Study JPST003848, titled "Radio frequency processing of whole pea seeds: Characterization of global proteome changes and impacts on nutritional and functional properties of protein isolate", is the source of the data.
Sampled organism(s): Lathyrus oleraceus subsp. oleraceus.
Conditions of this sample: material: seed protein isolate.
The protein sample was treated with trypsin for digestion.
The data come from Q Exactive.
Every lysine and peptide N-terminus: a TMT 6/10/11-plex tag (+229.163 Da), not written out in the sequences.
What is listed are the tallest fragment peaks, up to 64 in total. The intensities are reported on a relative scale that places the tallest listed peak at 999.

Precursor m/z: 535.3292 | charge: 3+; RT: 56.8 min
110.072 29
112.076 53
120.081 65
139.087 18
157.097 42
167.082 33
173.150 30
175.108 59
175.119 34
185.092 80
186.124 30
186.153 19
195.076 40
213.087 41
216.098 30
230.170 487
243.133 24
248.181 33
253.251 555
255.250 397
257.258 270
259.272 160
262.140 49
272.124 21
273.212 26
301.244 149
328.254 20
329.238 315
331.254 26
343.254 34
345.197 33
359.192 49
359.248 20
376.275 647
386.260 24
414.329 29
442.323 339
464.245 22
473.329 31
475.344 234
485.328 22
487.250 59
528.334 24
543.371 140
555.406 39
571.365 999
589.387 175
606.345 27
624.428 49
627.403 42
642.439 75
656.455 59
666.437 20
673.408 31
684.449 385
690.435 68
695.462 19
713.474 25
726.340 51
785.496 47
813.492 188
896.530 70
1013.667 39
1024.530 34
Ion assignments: y1 (376.275); y2 (475.344); y3 (589.387); y4 (690.435); b1 (329.238); b2 (442.323); b3 (571.365); b4 (684.449); b5 (813.492); y1-NH3 (359.248); y4-NH3 (673.408); b4-H2O (666.437); b6-H2O (896.530); a1 (301.244); a2 (414.329); a3 (543.371); a4 (656.455); a5 (785.496); int TN (216.098); int LE (243.133); tag ion (230.170)
Call: VLELETTNVK [secure]
Molecular formula: C66[13C]8H128N14[15N]2O22 | Calculated mass: 1602.9598 Da | Precursor error: +3.7 ppm | Share of listed intensity explained: 61% | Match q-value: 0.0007 | Protein's organism: Pisum sativum | Neutral mass: 1602.966 Da | Order not fixed by the main ion series: none